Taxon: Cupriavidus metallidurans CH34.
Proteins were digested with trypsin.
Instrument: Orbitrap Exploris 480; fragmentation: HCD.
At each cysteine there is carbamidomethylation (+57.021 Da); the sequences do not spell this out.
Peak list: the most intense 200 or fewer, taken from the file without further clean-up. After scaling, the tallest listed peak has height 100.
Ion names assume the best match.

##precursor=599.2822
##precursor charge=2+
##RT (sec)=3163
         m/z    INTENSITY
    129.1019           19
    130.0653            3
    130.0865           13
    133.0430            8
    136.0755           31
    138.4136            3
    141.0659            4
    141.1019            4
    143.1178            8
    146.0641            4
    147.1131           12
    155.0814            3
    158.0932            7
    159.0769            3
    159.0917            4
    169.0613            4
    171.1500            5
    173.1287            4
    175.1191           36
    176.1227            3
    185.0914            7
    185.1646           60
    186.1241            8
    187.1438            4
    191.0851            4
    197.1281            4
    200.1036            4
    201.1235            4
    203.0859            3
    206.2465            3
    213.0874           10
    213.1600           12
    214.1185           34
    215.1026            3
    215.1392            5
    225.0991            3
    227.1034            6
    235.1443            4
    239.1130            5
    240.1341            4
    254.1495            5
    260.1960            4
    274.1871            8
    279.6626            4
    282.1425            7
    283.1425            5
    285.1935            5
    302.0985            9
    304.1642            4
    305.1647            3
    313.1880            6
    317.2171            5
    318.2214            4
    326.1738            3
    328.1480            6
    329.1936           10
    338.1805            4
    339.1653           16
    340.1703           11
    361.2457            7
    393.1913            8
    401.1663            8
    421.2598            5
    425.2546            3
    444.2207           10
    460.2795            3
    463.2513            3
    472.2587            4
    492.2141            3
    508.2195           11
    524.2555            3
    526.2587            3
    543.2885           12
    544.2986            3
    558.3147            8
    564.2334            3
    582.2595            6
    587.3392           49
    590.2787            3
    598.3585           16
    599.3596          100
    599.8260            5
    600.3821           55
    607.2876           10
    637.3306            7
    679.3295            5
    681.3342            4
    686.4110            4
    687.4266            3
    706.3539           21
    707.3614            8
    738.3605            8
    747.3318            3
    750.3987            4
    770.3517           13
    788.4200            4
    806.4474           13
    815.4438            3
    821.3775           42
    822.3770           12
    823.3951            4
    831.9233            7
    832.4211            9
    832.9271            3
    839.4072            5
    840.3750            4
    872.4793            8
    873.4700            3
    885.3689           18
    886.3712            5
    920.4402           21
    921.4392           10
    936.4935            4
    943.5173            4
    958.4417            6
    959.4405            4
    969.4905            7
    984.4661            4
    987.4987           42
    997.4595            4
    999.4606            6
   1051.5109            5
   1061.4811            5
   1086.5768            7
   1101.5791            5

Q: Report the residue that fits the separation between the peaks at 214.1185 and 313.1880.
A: The interval measures 99.0695 and matches valine (V), residue mass 99.0684.

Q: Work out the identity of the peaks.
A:
- 175.1191: y(1)
- 393.1913: y(3)
- 508.2195: y(4)
- 607.2876: y(5)
- 770.3517: y(6)
- 214.1185: b(3)
- 313.1880: b(4)
- 158.0932: y(1)-NH3
- 329.1936: y(3)-CH4SO
- 444.2207: y(4)-CH4SO
- 543.2885: y(5)-CH4SO
- 706.3539: y(6)-CH4SO
- 821.3775: y(7)-CH4SO
- 186.1241: a(3)
- 285.1935: a(4)
- 590.2787: precursor-H2O++
- 136.0755: immonium Y
- 176.1227: y(1) iso1
- 707.3614: y(6)-CH4SO iso1
- 822.3770: y(7)-CH4SO iso1

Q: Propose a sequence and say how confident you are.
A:
#1 GGVVDYVDAM[+15.9949]R (confident, 99%)